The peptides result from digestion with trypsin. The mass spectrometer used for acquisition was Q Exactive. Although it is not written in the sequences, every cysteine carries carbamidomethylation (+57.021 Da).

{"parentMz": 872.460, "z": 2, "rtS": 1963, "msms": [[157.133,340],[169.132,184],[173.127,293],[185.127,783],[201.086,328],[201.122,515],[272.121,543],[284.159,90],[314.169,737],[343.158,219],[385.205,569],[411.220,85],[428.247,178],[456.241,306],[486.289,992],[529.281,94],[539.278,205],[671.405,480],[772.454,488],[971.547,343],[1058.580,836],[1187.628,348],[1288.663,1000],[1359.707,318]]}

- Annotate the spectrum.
  157.133: a2, 173.127: internal SL-CO, 185.127: b2, 201.086: internal AE, 201.122: internal SL, 272.121: internal AEA, 284.159: internal PVS, 314.169: b3, 343.158: internal AEAA, 385.205: b4, 428.247: a5, 456.241: b5, 486.289: y5, 539.278: b6-H2O, 671.405: y7, 772.454: y8, 971.547: y10, 1058.580: y11, 1187.628: y12, 1288.663: y13, 1359.707: y14

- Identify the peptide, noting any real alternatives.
  LAEAATESAQTGKPVSLA
Assignment confidence: confident
Also possible: none

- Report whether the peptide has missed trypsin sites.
  Missed cleavages: none.